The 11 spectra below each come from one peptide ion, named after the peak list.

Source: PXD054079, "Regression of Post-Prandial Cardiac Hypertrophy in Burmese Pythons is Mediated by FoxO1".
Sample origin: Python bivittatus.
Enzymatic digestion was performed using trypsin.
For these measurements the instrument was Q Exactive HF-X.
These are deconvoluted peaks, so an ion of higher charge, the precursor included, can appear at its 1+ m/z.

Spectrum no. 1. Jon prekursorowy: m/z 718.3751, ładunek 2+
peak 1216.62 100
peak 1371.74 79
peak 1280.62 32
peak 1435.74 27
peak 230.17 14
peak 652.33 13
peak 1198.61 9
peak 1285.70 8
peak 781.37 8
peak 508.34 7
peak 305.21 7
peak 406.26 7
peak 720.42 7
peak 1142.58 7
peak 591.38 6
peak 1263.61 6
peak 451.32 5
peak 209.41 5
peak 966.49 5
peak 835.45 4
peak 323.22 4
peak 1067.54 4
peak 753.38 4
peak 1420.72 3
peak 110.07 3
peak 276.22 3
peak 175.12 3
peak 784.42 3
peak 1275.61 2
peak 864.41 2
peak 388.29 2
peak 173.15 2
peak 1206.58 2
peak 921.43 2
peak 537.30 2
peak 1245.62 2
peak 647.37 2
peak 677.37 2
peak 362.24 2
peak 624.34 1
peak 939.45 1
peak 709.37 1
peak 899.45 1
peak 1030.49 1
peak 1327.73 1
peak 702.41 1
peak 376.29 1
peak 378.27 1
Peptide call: (+304.21)-TMDEM(+15.99)GK(+304.21), 90%
Precursor error: +0.9 ppm
Share of listed intensity explained: 28%
Protein match: Amine oxidase (LOC103061946, A0A9F2WLM8)
Stretches of unproven order: none
Interpreted peaks:
intact tag	305.21
a1	378.27
b1	406.26
y1	451.32
y2	508.34
b2	537.30
y3-CH4SO	591.38
a3	624.34
b3	652.33
precursor-H2O++	709.37
y4-CH4SO	720.42
a4	753.38
b4	781.37
y4	784.42
y5-CH4SO	835.45
b5-CH4SO	864.41
y5	899.45
b6-CH4SO	921.43
y6-CH4SO	966.49
y6	1030.49
precursor	1435.74

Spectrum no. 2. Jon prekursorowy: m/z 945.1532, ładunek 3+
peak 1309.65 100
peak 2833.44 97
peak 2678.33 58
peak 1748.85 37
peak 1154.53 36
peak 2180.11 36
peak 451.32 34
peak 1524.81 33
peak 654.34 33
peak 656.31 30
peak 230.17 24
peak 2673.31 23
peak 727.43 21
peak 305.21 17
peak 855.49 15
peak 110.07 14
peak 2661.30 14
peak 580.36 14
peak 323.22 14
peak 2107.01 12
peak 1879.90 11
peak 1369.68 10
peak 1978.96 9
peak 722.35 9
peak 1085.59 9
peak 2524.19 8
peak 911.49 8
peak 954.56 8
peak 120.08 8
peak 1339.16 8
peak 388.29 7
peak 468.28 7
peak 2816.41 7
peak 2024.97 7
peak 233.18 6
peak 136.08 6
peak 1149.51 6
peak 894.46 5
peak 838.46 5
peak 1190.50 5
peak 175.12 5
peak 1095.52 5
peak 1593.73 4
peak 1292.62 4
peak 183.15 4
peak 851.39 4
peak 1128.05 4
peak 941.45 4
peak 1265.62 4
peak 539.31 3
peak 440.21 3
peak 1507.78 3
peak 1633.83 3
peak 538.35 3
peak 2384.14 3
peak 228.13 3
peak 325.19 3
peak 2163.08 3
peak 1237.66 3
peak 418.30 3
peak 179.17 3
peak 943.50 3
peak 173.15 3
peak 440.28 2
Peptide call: (+304.21)-YADTRPWDPLNDMVQFEK(+304.21), 99%
Precursor error: -0.9 ppm
Share of listed intensity explained: 62%
Protein match: Oxysterol-binding protein (OSBPL8, A0A9F5J2T1)
Stretches of unproven order: T4-R5, P6-D8, P9-N11
Interpreted peaks:
immonium F	120.08
immonium Y	136.08
internal LN	228.13
intact tag	305.21
internal PLN	325.19
internal DPLN	440.21
a1	440.28
y1	451.32
b1	468.28
b2	539.31
y2	580.36
b3	654.34
y3	727.43
y4-NH3	838.46
y4	855.49
b5-NH3	894.46
b5	911.49
y5	954.56
y6	1085.59
b8-NH3	1292.62
b8	1309.65
y10-NH3	1507.78
y10	1524.81
b11	1633.83
b12	1748.85
b13	1879.90
b14	1978.96
b15	2107.01
y15-NH3	2163.08
y15	2180.11
precursor	2833.44

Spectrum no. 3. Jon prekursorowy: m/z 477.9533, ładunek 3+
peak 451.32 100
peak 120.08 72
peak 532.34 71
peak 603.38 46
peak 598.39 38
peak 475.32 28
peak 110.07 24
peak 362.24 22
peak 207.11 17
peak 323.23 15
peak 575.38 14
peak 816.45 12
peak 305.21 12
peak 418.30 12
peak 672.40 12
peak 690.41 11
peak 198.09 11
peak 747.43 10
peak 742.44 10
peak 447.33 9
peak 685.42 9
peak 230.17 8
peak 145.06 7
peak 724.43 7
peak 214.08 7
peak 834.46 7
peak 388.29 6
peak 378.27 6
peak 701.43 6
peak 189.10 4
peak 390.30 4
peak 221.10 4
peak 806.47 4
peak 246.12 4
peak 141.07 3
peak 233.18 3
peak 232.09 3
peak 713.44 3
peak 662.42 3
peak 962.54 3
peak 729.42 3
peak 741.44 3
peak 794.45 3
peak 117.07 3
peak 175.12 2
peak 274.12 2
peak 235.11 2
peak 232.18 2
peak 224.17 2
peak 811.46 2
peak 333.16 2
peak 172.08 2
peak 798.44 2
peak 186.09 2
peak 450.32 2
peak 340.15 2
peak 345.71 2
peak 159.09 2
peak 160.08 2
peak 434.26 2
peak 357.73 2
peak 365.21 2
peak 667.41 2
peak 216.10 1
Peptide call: (+304.21)-GIGASGSFK(+304.21), 99%
Precursor error: +0.1 ppm
Share of listed intensity explained: 80%
Protein match: Histone H1.10-like (LOC103059305, A0A9F2NH63)
Stretches of unproven order: none
Interpreted peaks:
internal SG-CO	117.07
immonium F	120.08
internal SG	145.06
internal GAS-H2O	198.09
internal SF-CO	207.11
internal SGS-H2O	214.08
internal GAS	216.10
internal SGS	232.09
internal SF	235.11
intact tag	305.21
b1	362.24
a2	447.33
y1	451.32
b2	475.32
b3	532.34
a4	575.38
y2	598.39
b4	603.38
a5	662.42
y3-H2O	667.41
b5-H2O	672.40
y3	685.42
b5	690.41
y4-H2O	724.43
b6-H2O	729.42
y4	742.44
b6	747.43
a7	806.47
y5-H2O	811.46
b7-H2O	816.45
b7	834.46

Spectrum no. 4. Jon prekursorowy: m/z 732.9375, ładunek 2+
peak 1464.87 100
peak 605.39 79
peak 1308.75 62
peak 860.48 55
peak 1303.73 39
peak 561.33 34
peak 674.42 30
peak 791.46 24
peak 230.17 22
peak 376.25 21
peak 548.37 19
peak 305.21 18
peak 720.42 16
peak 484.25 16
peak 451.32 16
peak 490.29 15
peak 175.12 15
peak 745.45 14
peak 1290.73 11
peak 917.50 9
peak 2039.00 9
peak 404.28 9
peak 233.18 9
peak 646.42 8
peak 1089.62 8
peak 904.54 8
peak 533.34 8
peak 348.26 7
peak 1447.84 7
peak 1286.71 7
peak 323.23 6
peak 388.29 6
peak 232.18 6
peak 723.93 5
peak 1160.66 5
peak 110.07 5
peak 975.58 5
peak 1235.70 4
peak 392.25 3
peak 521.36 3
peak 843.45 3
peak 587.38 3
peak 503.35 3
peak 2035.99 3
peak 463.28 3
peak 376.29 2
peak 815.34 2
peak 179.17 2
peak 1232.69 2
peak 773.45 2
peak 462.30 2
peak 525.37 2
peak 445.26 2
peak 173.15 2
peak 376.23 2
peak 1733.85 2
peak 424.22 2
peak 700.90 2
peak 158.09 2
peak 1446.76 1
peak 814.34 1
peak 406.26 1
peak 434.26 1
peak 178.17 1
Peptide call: (+304.21)-ANAIADGPK(+304.21), 99%
Precursor error: +0.8 ppm
Share of listed intensity explained: 64%
Protein match: Tyrosine--tRNA ligase (YARS2, A0A9F2NR25)
Stretches of unproven order: none
Interpreted peaks:
intact tag	305.21
a1	348.26
b1	376.25
y1	451.32
a2	462.30
b2	490.29
a3	533.34
y2	548.37
b3	561.33
y3-H2O	587.38
y3	605.39
a4	646.42
b4	674.42
y4	720.42
precursor-H2O++	723.93
b5	745.45
y5-H2O	773.45
y5	791.46
b6-NH3	843.45
b6	860.48
y6	904.54
b7	917.50
y7	975.58
y8	1089.62
precursor	1464.87

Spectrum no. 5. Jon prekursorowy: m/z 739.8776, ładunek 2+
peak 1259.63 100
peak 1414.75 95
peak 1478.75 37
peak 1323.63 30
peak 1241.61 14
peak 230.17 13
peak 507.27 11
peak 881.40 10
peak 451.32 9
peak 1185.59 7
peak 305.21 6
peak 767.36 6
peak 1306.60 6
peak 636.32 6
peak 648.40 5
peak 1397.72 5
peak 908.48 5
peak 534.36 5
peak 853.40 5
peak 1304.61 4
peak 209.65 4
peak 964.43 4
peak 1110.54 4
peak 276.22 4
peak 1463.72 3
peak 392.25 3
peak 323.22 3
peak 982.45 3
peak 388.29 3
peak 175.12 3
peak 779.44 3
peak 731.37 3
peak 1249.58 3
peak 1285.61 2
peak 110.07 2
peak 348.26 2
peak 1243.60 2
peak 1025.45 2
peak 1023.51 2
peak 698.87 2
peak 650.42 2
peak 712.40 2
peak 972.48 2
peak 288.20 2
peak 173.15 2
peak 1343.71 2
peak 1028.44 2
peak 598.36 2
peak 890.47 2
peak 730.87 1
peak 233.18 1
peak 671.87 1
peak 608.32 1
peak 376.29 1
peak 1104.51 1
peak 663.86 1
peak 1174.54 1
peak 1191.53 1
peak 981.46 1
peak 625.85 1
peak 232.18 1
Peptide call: (+304.21)-SDEMNM(+15.99)K(+304.21), 90%
Precursor error: +0.3 ppm
Share of listed intensity explained: 28%
Protein match: Calglandulin (LOC103054484, A0A9F2KV95)
Stretches of unproven order: none
Interpreted peaks:
intact tag	305.21
b1	392.25
y1	451.32
b2	507.27
y2-CH4SO	534.36
y2	598.36
a3	608.32
b3	636.32
y3-CH4SO	648.40
y3	712.40
precursor-H2O++	730.87
precursor-NH3++	731.37
b4	767.36
y4-CH4SO	779.44
a5	853.40
b5	881.40
y5-CH4SO	908.48
b6-CH4SO	964.43
y5	972.48
y6-CH4SO	1023.51
b6	1028.44
precursor	1478.75

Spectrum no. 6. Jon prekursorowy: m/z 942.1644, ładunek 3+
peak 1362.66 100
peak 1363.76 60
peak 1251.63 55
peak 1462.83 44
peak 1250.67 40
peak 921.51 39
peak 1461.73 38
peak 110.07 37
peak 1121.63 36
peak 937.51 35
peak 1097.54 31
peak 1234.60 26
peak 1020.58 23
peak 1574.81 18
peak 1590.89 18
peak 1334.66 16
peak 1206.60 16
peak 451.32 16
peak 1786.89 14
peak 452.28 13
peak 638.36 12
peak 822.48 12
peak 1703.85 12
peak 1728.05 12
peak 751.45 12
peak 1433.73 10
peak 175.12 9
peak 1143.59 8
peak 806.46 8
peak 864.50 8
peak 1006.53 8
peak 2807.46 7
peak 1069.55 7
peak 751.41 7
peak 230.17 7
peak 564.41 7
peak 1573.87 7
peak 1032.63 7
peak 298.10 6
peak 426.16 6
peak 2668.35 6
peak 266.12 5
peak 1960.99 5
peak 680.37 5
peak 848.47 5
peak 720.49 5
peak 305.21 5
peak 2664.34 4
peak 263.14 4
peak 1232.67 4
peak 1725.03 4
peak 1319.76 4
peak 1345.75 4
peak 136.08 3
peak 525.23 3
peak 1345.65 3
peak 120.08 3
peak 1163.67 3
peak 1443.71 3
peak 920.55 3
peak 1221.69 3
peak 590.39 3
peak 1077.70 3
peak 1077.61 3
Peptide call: (+304.21)-FWLADC(+57.02)HQVLETVGLATQLYR, 99%
Precursor error: +0.4 ppm
Share of listed intensity explained: 80%
Protein match: Ankyrin-3 isoform X22 (ANK3, A0A9F5N0V8)
Stretches of unproven order: T17-Y20
Interpreted peaks:
immonium H	110.07
immonium F	120.08
immonium Y	136.08
y1	175.12
internal HQ	266.12
internal C(+57.02)H	298.10
intact tag	305.21
internal C(+57.02)HQ	426.16
b1	452.28
internal C(+57.02)HQV	525.23
b2	638.36
y5	680.37
y6	751.41
b3	751.45
b4	822.48
y7	864.50
y8	921.51
b5	937.51
y9	1020.58
a6	1069.55
b6	1097.54
y10	1121.63
a7	1206.60
y11-H2O	1232.67
b7	1234.60
y11	1250.67
a8	1334.66
y12-H2O	1345.75
b8	1362.66
y12	1363.76
a9	1433.73
b9-H2O	1443.71
b9	1461.73
y13	1462.83
y14-NH3	1573.87
b10	1574.81
y14	1590.89
b11	1703.85
b12-H2O	1786.89
b14	1960.99

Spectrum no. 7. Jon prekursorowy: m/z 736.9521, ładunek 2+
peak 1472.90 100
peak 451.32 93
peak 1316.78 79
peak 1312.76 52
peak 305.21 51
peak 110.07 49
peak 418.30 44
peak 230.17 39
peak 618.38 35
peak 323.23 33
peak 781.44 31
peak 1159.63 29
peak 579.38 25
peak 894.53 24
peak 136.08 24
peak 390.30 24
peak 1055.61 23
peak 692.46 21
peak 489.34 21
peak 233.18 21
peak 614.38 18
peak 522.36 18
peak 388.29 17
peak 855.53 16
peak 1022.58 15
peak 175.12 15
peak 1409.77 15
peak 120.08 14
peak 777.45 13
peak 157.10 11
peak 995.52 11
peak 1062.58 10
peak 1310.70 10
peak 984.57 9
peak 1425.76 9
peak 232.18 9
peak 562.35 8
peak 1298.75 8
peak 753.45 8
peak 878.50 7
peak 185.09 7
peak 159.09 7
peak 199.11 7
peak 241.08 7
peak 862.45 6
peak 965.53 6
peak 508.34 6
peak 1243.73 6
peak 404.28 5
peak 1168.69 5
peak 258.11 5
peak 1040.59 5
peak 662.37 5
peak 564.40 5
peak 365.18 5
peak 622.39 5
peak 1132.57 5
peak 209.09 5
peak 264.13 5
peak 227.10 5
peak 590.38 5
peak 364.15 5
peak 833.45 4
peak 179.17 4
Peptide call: (+304.21)-IAEYLQK(+304.21), 99%
Precursor error: +0.1 ppm
Share of listed intensity explained: 49%
Protein match: Autophagy-related protein 16-1 (ATG16L1, A0A9F3QTN9)
Stretches of unproven order: none
Interpreted peaks:
immonium Y	136.08
intact tag	305.21
internal AEY	364.15
a1	390.30
b1	418.30
y1	451.32
b2	489.34
y2-NH3	562.35
y2	579.38
a3	590.38
b3	618.38
y3	692.46
a4	753.45
b4	781.44
y4	855.53
b5	894.53
y5	984.57
b6	1022.58
y6	1055.61
precursor	1472.90

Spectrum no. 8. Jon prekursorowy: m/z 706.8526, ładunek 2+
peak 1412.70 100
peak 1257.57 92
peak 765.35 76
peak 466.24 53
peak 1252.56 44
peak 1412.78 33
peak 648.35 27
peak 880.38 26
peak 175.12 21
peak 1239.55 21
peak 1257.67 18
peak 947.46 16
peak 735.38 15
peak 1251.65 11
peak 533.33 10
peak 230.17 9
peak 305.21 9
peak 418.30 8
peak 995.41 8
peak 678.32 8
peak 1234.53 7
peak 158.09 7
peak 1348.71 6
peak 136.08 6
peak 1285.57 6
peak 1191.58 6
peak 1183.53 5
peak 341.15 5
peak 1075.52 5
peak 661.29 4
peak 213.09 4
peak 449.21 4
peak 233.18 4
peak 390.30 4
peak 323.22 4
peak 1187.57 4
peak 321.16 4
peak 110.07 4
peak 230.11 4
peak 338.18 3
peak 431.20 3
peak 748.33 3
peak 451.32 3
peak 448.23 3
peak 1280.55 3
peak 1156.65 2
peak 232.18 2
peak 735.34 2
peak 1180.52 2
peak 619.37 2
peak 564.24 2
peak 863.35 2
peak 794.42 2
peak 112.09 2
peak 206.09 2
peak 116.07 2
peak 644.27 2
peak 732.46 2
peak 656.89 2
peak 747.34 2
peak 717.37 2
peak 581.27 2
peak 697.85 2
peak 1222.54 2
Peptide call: (+304.21)-LDDSPDQYR, 99%
Precursor error: +0.2 ppm
Share of listed intensity explained: 59%
Protein match: Ankyrin-3 isoform X22 (ANK3, A0A9F5N0V8)
Stretches of unproven order: none
Interpreted peaks:
immonium R-NH3	112.09
immonium Y	136.08
y1-NH3	158.09
y1	175.12
internal PD	213.09
intact tag	305.21
y2-NH3	321.16
y2	338.18
internal PDQ	341.15
a1	390.30
b1	418.30
y3-H2O	448.23
y3-NH3	449.21
y3	466.24
b2	533.33
y4-NH3	564.24
y4	581.27
b3	648.35
y5-NH3	661.29
y5	678.32
precursor-H2O++	697.85
b4-H2O	717.37
b4	735.38
y6-H2O	747.34
y6-NH3	748.33
y6	765.35
y7-NH3	863.35
y7	880.38
b6	947.46
y8	995.41
b7	1075.52
precursor	1412.70

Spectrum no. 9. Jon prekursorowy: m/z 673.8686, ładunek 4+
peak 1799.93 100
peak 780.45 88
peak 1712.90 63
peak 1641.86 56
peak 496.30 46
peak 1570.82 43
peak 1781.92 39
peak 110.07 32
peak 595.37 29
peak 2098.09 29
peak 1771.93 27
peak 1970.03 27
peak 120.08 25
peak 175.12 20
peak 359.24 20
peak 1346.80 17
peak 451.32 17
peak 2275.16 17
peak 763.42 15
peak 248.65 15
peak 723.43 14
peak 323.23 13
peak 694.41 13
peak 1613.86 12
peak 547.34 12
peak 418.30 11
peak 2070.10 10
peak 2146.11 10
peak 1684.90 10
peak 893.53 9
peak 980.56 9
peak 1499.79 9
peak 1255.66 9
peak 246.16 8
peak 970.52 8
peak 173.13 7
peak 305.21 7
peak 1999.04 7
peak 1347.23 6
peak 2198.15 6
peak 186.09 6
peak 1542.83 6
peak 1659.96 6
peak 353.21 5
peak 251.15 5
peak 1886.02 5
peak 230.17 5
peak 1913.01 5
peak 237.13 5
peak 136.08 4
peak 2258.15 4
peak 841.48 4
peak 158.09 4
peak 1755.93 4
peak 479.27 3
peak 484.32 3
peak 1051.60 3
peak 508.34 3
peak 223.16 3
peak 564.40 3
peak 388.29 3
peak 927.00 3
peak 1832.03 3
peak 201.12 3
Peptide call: (+304.21)-LEFFEERPFAAASIGQVHLAR, 99%
Precursor error: -0.2 ppm
Share of listed intensity explained: 89%
Protein match: Atypical kinase COQ8A, mitochondrial (COQ8A, A0A9F2WD58)
Stretches of unproven order: E6-R7, P8-F9
Interpreted peaks:
immonium H	110.07
immonium F	120.08
y1-NH3	158.09
internal SI-CO	173.13
y1	175.12
internal GQ	186.09
internal SI	201.12
internal HL-CO	223.16
internal VH	237.13
y2	246.16
y4++	248.65
internal HL	251.15
intact tag	305.21
y3	359.24
b1	418.30
y4-NH3	479.27
y4	496.30
b2	547.34
y5	595.37
b3	694.41
y6	723.43
y7-NH3	763.42
y7	780.45
b4	841.48
y8	893.53
b5	970.52
y9	980.56
y10	1051.60
b7	1255.66
b9	1499.79
a10	1542.83
b10	1570.82
a11	1613.86
b11	1641.86
a12	1684.90
b12	1712.90
a13	1771.93
b13-H2O	1781.92
b13	1799.93
b14	1913.01
b15	1970.03
y18	1999.04
a16	2070.10
b16	2098.09
y19	2146.11
y20-NH3	2258.15
y20	2275.16

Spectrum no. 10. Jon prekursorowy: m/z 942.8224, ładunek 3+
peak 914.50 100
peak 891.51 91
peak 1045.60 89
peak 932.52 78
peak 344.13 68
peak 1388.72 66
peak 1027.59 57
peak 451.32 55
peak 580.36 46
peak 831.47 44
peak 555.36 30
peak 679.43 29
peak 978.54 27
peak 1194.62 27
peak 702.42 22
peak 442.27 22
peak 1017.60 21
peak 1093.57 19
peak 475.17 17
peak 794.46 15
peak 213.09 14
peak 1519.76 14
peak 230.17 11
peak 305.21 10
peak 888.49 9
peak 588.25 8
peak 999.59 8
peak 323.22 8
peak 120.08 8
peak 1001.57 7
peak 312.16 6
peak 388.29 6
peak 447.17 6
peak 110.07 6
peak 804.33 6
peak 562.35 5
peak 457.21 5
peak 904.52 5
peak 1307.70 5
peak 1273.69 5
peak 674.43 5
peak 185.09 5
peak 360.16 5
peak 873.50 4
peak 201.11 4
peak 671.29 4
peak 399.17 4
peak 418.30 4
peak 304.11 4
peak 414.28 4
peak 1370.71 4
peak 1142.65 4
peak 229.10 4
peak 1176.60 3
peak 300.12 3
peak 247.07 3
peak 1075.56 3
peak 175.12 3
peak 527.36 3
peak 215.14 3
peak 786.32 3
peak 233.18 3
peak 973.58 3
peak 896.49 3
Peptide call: (+304.21)-HLFETLPMDMLTDSPDVEK(+304.21), 99%
Precursor error: -0.8 ppm
Share of listed intensity explained: 93%
Protein match: Xin actin-binding repeat-containing protein 2 (XIRP2, A0A9F2R0K0)
Stretches of unproven order: none
Interpreted peaks:
immonium H	110.07
immonium F	120.08
internal SP	185.09
internal PM-CO	201.11
internal PD	213.09
internal TL	215.14
internal PM	229.10
internal MD	247.07
internal DSP	300.12
internal TDS	304.11
intact tag	305.21
internal PDV	312.16
internal PMD	344.13
internal DML	360.16
a1	414.28
b1	442.27
y1	451.32
internal LPMD	457.21
internal PMDM	475.17
a2	527.36
b2	555.36
y2-H2O	562.35
y2	580.36
internal PMDML	588.25
a3	674.43
y3	679.43
b3	702.42
y4	794.46
b4	831.47
y5-H2O	873.50
y5	891.51
a5	904.52
b5-H2O	914.50
b5	932.52
y6	978.54
a6	1017.60
b6-H2O	1027.59
b6	1045.60
y7-H2O	1075.56
y7	1093.57
b7	1142.65
y8-H2O	1176.60
y8	1194.62
b8	1273.69
y9	1307.70
b9-H2O	1370.71
b9	1388.72
b10	1519.76

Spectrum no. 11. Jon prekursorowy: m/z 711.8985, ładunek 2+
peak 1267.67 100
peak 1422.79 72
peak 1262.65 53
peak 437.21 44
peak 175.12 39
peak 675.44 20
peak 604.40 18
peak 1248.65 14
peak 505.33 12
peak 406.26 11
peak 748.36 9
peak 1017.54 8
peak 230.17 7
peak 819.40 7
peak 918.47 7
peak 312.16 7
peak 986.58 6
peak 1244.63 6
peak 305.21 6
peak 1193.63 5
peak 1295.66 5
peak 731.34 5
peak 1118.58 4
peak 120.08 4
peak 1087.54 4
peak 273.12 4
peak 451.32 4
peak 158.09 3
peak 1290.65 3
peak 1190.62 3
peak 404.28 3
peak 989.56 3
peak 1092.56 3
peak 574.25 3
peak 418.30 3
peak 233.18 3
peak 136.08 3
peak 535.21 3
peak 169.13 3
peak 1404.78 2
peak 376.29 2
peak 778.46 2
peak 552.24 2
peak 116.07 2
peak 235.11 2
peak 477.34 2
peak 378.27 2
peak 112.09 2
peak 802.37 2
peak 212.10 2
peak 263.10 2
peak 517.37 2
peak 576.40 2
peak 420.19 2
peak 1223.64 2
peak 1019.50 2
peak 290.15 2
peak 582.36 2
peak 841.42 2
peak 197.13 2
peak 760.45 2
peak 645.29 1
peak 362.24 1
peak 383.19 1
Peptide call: (+304.21)-TVVAPVDFDR, 99%
Precursor error: -1.0 ppm
Share of listed intensity explained: 55%
Protein match: Sorting nexin-2 (SNX2, A0A9F2N958)
Stretches of unproven order: P5-V6
Interpreted peaks:
immonium R-NH3	112.09
immonium F	120.08
y1-NH3	158.09
internal PV-CO	169.13
y1	175.12
internal PV	197.13
internal DF-CO	235.11
internal DF	263.10
y2-NH3	273.12
y2	290.15
intact tag	305.21
internal PVD	312.16
a1	378.27
internal APVD	383.19
b1	406.26
y3-NH3	420.19
y3	437.21
a2	477.34
b2	505.33
y4-NH3	535.21
y4	552.24
internal PVDFD	574.25
a3	576.40
b3	604.40
b4	675.44
y6-NH3	731.34
y6	748.36
y7-NH3	802.37
y7	819.40
y8	918.47
b7	986.58
y9	1017.54
precursor	1422.79